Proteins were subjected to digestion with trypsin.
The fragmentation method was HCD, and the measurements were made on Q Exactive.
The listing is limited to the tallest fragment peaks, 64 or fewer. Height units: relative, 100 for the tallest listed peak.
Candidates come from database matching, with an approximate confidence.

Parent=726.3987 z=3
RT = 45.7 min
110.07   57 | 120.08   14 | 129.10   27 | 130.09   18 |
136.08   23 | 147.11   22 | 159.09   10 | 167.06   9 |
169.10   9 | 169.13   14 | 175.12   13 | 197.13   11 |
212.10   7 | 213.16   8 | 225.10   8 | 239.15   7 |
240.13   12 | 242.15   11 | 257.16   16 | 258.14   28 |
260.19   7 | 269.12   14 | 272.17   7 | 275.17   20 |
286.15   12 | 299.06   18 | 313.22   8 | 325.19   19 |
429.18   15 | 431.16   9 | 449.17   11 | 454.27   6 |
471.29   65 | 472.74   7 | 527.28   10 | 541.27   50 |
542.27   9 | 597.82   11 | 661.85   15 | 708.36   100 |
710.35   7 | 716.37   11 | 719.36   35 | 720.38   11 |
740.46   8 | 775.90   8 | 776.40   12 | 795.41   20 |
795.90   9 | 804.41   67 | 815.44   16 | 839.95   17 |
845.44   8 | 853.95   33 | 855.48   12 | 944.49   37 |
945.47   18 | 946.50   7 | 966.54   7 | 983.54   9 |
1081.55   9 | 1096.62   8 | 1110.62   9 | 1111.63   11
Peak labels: 147.11 = y1 +K, 275.17 = y2 +Q, 471.29 = y4 +PV, 740.46 = y7 +LGV, 855.48 = y8 +D, 983.54 = y9 +Q, 1096.62 = y10 +L, 946.50 = y17²⁺, 286.15 = b2 +ER, 716.37 = b6, 815.44 = b7 +V, 944.49 = b8 +E, 472.74 = b8²⁺, 1081.55 = b9 +H, 541.27 = b9²⁺, 597.82 = b10²⁺ +L, 661.85 = b11²⁺ +Q, 719.36 = b12²⁺ +D, 775.90 = b13²⁺ +L, 804.41 = b14²⁺ +G, 853.95 = b15²⁺ +V, 129.10 = y1-H2O, 130.09 = y1-NH3, 257.16 = y2-H2O, 258.14 = y2-NH3, 454.27 = y4-NH3, 966.54 = y9-NH3, 269.12 = b2-NH3, 710.35 = b12-H2O²⁺, 795.41 = b14-H2O²⁺, 795.90 = b14-NH3²⁺, 845.44 = b15-NH3²⁺, 720.38 = prec-H2O³⁺, 169.13 = int(VP-CO), 197.13 = int(VP), 242.15 = int(LQ), 325.19 = int(PVQ), 110.07 = imm H, 120.08 = imm F, 776.40 = b13²⁺ 13C
Rank 1: ERPSVFVEHLQDLGVPVQK [99%]
Modified residues: none; Molecular formula: C98H157N27O29; Theoretical neutral mass: 2176.1641 Da; Precursor error: +4.7 ppm; Intensity explained: 69%; Backbone bonds with an ion: 13 of 18; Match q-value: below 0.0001; Observed mass: 2176.174 Da